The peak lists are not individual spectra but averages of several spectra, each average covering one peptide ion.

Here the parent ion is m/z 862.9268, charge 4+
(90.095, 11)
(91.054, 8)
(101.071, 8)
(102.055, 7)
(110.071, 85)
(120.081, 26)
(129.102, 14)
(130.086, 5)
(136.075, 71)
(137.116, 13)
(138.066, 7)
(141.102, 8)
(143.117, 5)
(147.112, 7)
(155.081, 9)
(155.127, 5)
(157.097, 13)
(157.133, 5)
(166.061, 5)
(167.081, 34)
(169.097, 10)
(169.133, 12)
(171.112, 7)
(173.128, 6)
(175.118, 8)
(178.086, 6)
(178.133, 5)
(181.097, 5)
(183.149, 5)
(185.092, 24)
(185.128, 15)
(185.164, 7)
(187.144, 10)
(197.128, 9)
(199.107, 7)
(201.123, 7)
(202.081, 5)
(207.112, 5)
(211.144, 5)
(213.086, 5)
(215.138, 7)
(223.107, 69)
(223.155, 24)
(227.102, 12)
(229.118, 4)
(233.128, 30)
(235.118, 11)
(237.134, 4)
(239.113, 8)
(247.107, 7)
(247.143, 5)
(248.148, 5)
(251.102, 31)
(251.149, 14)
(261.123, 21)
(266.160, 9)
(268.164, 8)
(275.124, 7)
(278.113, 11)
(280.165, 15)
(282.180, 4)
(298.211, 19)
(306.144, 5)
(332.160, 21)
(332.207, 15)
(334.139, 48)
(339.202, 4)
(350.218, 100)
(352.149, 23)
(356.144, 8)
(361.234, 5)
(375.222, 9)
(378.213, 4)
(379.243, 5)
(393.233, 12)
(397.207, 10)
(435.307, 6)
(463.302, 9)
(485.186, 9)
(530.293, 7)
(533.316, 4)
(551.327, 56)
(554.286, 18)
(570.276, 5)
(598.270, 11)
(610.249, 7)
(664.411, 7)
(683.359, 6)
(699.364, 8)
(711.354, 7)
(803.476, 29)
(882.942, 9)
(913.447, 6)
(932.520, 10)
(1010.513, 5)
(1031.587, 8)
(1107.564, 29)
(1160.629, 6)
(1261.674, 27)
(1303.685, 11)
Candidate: SYTLPSLPYAYDALEPHFDK[+8.0142]QTMEIHHTK[+8.0142], strong
Elemental formula: C145[13C]12H230N34[15N]4O47S
Monoisotopic mass: 3447.6780 Da
Intensity explained: 30%
Interpreted peaks:
155.13,y1
393.23,y3
530.29,y4
882.94,y14^2
251.10,b2
352.15,b3
137.12,y1-18
375.22,y3-18
334.14,b3-18
223.11,a2
332.16,int(PYA)
610.25,int(PYAYD)
101.07,Imm-Q
102.06,Imm-E
110.07,Imm-H
136.08,Imm-Y

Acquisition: The sample was sourced from Escherichia coli. The experiment used HCD for fragmentation.